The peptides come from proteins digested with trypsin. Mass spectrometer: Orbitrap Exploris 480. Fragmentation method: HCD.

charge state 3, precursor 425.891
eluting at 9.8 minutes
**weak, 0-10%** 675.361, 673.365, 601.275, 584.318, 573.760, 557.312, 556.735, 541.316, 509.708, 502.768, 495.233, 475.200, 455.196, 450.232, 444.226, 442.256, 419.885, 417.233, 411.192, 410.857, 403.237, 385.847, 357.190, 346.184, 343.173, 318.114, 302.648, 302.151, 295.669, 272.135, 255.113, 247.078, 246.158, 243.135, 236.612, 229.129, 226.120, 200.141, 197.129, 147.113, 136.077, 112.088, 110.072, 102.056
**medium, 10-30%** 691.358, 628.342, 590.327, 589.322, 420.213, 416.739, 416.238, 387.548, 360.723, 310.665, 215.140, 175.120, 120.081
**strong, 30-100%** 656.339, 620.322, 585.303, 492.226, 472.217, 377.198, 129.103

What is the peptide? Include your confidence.
DRAEIAKDMAR
Match probability: 99%
Other possibilities: none in contention

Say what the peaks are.
y4 492.226
b4 472.217
b5 585.303
b6 656.339
y5 620.322
y3 377.198
y1 175.120
y6 691.358
a6 628.342
y10³⁺ 387.548
y5²⁺ 310.665
precursor-NH3³⁺ 420.213
internal EI-CO 215.140
b8²⁺ 450.232
precursor-H2O³⁺ 419.885
y6²⁺ 346.184
y5-NH3²⁺ 302.151
internal AK 200.141
a4 444.226
y2 246.158
imm(R-NH3) 112.088
imm(E) 102.056
y4-NH3 475.200
b4²⁺ 236.612
y2-NH3 229.129
y9²⁺ 502.768
b4-NH3 455.196
b2-NH3 255.113
internal DM 247.078
b3 343.173
internal DMA 318.114
internal RAE 357.190
b2 272.135
internal EI 243.135